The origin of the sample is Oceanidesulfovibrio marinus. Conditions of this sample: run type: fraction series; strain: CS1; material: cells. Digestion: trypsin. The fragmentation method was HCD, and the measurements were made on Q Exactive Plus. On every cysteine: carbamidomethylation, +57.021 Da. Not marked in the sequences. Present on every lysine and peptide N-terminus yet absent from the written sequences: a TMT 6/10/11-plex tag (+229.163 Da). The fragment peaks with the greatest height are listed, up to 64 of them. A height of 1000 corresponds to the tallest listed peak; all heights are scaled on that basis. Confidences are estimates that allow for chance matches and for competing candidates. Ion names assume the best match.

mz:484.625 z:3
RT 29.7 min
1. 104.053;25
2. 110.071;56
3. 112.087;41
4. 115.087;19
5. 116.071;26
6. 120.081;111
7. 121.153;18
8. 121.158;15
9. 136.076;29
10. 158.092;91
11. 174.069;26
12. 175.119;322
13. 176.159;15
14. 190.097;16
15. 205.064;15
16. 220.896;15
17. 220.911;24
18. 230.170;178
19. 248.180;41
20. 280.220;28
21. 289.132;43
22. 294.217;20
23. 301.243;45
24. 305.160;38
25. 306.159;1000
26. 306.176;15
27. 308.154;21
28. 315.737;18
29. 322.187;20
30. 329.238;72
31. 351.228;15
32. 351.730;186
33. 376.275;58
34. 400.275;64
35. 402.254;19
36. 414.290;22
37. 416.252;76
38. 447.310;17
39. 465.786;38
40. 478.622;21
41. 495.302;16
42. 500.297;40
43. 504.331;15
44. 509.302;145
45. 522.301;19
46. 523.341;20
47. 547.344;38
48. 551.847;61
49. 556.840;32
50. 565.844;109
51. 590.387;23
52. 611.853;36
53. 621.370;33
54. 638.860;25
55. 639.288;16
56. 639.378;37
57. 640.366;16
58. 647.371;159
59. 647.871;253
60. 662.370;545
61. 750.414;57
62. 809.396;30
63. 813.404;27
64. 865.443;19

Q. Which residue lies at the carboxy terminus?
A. R = arginine.

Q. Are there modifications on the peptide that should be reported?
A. Modified: yes (deamidation on N2).

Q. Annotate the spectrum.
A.
- y1 +R, 175.119
- y2 +F, 322.187
- y4 +SL, 522.301
- y5 +V, 621.370
- y6 +E, 750.414
- y7 +N[+0.9840], 865.443
- b1++ +K, 294.217
- b2++ +N[+0.9840], 351.730
- b3++ +E, 416.252
- b4++ +V, 465.786
- b5++ +S, 509.302
- b6++ +L, 565.844
- b7++ +F, 639.378
- y1-NH3, 158.092
- y2-NH3, 305.160
- b5-H2O++, 500.297
- b6-H2O++, 556.840
- parent-H2O+++, 478.622
- imm(R-NH3), 112.087
- imm(F), 120.081
- intact tag, 230.170

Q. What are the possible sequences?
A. KN[+0.9840]EVSLFR - 0.99